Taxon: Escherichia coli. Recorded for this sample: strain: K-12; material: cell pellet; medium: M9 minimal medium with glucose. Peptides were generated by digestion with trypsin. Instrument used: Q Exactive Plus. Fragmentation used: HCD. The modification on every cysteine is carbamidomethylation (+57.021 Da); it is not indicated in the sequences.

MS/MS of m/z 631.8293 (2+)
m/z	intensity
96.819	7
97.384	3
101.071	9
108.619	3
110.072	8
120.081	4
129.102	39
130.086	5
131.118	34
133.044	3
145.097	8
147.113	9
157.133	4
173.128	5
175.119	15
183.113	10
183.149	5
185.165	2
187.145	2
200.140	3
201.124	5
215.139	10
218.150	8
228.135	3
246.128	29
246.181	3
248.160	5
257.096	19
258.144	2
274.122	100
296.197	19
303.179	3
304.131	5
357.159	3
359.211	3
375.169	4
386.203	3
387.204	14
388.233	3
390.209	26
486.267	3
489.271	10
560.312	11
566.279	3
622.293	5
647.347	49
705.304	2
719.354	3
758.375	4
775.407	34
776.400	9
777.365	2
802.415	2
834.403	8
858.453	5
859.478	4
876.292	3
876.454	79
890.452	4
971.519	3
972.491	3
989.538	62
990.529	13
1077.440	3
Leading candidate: LCITQSAVSQR - almost certain
Chemical formula: C51H91N17O18S
Calculated mass: 1261.6449 Da
Bonds covered: 8 of 10
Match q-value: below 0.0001
Species: Escherichia coli
Assigned peaks: 101.071 [immonium Q], 133.044 [immonium C(cam)], 175.119 [y1], 187.145 [internal IT-CO], 215.139 [internal IT], 246.128 [a2], 258.144 [internal SAV], 274.122 [b2], 303.179 [y2], 357.159 [internal CIT-H2O], 359.211 [a3], 375.169 [internal CIT], 386.203 [internal QSAV], 387.204 [b3], 390.209 [y3], 486.267 [y9-H2O^2+], 560.312 [y5], 566.279 [y10-H2O^2+], 647.347 [y6], 758.375 [y7-NH3], 775.407 [y7], 876.454 [y8], 971.519 [y9-H2O], 989.538 [y9]